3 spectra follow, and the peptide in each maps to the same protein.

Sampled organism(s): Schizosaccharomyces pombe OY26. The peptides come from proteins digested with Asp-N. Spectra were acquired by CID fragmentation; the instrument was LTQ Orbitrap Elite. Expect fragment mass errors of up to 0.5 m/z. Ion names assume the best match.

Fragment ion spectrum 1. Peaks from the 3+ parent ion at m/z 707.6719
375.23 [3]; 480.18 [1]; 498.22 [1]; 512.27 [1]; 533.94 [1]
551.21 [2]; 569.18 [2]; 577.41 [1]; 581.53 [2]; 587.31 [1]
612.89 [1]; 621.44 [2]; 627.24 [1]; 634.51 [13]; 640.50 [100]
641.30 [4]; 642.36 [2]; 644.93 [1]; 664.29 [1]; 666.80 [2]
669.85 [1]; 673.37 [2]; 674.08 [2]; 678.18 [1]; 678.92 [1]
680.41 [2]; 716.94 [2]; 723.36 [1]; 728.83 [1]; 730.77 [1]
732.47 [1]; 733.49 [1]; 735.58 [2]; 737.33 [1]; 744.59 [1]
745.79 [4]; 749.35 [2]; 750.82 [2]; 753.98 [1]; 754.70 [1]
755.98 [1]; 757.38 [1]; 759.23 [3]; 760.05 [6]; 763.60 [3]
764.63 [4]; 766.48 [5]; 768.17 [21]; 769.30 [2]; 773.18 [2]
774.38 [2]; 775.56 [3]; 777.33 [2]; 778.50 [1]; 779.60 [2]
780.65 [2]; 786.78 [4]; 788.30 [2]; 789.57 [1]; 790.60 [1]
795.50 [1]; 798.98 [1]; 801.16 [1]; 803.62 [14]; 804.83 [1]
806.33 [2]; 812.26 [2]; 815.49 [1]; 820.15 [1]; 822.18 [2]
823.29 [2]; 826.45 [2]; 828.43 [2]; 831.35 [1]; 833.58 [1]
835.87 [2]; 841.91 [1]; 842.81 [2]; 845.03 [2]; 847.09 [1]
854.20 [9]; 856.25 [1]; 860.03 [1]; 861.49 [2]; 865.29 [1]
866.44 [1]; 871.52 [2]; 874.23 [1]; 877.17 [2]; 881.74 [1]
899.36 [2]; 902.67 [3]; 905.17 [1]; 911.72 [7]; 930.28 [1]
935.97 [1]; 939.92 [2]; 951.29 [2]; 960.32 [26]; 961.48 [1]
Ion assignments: 375.23 = y3 +PVC(cam); 768.17 = y13(2+); 803.62 = y14(2+) +A; 854.20 = y15(2+) +T; 911.72 = y16(2+) +D; 960.32 = y17(2+) +P; 634.51 = y17-H2O(3+); 640.50 = y17(3+) or b12-H2O(2+)
Possible identities:
* DSPDTAYFASELKALHPVC(cam), 99%

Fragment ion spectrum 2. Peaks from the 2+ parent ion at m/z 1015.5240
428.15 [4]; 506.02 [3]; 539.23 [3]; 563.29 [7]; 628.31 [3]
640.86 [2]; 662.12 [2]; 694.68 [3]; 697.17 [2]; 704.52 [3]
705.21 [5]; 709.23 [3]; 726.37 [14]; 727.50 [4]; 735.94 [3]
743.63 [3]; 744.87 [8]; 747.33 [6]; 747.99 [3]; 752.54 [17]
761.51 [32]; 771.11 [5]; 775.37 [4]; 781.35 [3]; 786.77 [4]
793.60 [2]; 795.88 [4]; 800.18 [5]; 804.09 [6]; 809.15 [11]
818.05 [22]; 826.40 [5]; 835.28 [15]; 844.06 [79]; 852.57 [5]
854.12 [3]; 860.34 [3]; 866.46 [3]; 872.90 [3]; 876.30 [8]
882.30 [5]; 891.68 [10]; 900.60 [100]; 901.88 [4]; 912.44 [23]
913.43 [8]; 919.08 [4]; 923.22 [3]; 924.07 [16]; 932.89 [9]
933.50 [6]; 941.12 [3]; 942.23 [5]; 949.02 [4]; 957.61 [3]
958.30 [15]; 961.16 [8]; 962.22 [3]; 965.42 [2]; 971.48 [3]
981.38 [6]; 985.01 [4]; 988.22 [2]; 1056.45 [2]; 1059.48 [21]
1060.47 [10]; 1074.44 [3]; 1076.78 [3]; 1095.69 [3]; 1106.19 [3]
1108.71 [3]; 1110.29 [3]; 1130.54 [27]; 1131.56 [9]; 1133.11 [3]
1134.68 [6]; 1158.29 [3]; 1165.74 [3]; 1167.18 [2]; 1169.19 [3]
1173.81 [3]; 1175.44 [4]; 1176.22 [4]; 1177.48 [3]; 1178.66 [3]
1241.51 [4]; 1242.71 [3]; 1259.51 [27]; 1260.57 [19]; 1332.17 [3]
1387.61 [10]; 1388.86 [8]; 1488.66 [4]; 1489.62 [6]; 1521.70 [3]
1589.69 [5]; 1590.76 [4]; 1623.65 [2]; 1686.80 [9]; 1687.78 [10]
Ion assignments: 563.29 = y4; 726.37 = y5 +Y; 912.44 = y6 +W; 1059.48 = y7 +F; 1130.54 = y8 +A; 1259.51 = y9 +E; 1387.61 = y10 +K; 1488.66 = y11 +T; 744.87 = y11(2+); 1589.69 = y12 +T; 1686.80 = y13 +P; 844.06 = y13(2+); 900.60 = y14(2+) +I; 958.30 = y15(2+) +D; 971.48 = b9; 1623.65 = b13; 876.30 = b14(2+) +K; 932.89 = b15(2+) +L; 1241.51 = y9-H2O; 882.30 = b8-H2O; 924.07 = b15-H2O(2+); 727.50 = y5 iso1; 913.43 = y6 iso1; 1060.47 = y7 iso1; 1131.56 = y8 iso1; 1260.57 = y9 iso1; 1590.76 = y12 iso1; 1687.78 = y13 iso1
Possible identities:
* DDIPTTKEAFWYRKLF, 99%

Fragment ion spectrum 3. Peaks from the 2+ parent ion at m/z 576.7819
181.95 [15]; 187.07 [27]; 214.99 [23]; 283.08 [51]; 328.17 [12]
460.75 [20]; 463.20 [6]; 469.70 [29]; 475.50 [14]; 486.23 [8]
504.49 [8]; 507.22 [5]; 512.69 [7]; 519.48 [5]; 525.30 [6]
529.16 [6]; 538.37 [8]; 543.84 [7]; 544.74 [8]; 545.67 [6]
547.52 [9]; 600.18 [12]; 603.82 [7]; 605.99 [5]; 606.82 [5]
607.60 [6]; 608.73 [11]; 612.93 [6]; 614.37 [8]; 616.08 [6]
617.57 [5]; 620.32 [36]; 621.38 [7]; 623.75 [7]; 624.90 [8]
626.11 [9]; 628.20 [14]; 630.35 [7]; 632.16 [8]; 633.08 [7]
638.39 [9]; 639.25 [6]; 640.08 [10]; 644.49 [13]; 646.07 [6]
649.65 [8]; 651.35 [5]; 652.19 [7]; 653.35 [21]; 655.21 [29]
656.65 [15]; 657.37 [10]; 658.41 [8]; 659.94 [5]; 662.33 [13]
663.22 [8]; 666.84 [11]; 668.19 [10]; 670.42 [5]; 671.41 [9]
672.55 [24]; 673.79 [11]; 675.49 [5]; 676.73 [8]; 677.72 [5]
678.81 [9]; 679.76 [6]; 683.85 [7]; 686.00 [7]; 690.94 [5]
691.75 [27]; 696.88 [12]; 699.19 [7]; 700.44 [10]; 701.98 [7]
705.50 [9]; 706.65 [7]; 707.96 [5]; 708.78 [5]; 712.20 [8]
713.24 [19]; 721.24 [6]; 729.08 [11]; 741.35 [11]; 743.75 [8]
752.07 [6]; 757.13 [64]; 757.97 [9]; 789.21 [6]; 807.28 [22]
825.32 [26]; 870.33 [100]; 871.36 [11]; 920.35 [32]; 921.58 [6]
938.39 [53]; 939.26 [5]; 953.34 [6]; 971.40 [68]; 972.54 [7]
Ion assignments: 181.95 = y1 +Y; 283.08 = y2 +T; 662.33 = y5 +HLE; 825.32 = y6 +Y; 938.39 = y7 +I; 469.70 = y7(2+); 214.99 = b2 +DV; 328.17 = b3 +I; 628.20 = b5 +YH; 741.35 = b6 +L; 870.33 = b7 +E; 971.40 = b8 +T; 507.22 = y4-H2O; 807.28 = y6-H2O; 953.34 = b8-H2O; 187.07 = a2; 463.20 = a4; 871.36 = b7 iso1; 939.26 = y7 iso1; 972.54 = b8 iso1
Possible identities:
* DVIYHLETY, 99%

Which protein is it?
Probable asparagine synthetase [glutamine-hydrolyzing] (asn1, P78753).

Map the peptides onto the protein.
DSPDTAYFASELKALHPVC (153-171), DVIYHLETY (318-326), DDIPTTKEAFWYRKLF (502-517).

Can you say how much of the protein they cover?
44 of 557 residues; coverage 8%.